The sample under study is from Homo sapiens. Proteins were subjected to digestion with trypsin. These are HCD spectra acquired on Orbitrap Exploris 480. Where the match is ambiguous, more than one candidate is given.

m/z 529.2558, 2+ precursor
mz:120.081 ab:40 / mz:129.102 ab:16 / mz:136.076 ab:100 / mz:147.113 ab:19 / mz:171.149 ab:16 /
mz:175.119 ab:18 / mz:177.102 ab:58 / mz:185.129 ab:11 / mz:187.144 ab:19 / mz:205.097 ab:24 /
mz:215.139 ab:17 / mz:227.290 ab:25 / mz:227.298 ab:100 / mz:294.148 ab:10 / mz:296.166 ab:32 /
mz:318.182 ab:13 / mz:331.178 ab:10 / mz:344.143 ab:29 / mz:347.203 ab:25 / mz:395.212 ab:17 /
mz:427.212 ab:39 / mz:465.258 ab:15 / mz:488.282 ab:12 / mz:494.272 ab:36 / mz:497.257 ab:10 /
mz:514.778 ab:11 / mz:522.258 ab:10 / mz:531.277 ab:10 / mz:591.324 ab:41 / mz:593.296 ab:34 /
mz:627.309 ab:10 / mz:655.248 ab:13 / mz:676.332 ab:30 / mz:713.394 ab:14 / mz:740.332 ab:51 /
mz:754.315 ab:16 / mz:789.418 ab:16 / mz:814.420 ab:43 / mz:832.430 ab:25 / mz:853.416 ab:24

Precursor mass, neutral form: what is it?
It is 1056.497 Da, since (m/z − 1.00728) × 2 gives that value.

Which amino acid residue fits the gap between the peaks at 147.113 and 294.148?
Spacing 147.035 -> methionine (M) with oxidation, residue mass 147.035.

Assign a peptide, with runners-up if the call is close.
GFIM[Oxidation]AEVM[Oxidation]K (confidence 99%)

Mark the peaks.
177.102: a2 | 740.332: y6 | 120.081: Imm-F | 427.212: y7++ | 593.296: y5 | 676.332: y6-CH4SO | 853.416: y7 | 205.097: b2 | 147.113: y1 | 395.212: y7-CH4SO++ | 129.102: y1-H2O | 789.418: y7-CH4SO | 318.182: b3 | 497.257: p-CH4SO++ | 294.148: y2 | 522.258: y4

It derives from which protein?
Obg-like ATPase 1 (OLA1, Q9NTK5), residues 341 to 349.